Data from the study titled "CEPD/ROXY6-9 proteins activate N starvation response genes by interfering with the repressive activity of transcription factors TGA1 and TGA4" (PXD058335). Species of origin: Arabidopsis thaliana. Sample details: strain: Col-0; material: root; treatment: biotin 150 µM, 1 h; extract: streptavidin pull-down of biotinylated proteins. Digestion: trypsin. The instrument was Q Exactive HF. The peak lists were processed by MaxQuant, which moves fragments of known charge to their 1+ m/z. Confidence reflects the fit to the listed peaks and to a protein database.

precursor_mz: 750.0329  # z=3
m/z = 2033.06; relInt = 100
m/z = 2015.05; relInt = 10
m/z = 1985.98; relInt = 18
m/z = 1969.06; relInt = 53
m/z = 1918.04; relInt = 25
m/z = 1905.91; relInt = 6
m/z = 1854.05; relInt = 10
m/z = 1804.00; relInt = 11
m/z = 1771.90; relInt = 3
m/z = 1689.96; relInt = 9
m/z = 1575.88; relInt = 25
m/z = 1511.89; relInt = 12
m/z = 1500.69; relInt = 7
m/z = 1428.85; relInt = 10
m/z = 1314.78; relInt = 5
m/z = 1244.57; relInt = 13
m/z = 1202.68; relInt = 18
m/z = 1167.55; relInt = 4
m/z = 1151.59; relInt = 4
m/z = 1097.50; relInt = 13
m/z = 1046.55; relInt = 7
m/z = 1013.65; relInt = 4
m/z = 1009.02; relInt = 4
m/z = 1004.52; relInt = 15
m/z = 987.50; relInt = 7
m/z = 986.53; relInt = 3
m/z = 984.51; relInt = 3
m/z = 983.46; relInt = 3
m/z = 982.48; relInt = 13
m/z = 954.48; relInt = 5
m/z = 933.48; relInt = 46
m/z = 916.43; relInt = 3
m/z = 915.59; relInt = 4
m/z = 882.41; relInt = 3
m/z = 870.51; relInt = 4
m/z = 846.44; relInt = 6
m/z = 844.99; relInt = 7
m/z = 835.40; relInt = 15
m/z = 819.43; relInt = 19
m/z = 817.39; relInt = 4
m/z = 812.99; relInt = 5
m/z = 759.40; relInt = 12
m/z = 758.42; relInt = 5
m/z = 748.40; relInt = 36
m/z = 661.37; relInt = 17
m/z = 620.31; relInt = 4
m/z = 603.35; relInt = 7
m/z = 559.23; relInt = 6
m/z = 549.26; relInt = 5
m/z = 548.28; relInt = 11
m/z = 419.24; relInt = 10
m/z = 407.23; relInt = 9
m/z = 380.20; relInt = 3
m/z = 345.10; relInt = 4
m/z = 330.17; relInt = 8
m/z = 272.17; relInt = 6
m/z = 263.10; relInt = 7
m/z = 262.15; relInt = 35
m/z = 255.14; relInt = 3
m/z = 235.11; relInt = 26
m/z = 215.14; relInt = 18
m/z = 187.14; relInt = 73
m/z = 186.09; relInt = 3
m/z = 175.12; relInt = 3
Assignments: 175.12 = y1; 235.11 = a2; 255.14 = y2-NH3; 263.10 = b2; 272.17 = y2; 330.17 = SLE internal; 419.24 = y3; 548.28 = y4; 549.26 = b10++; 661.37 = y5; 748.40 = y6; 819.43 = y7; 882.41 = b8; 933.48 = y8; 983.46 = b9; 1004.52 = y9; 1097.50 = b10; 1151.59 = y10; 1244.57 = b11; 1500.69 = b14; 1985.98 = y18
Best match: DFPLSHGQTNFANASLEFPR
Probability correct: 0.99
Calculated mass: 2247.0709 Da | Precursor error: +2.7 ppm | Matched intensity: 32% | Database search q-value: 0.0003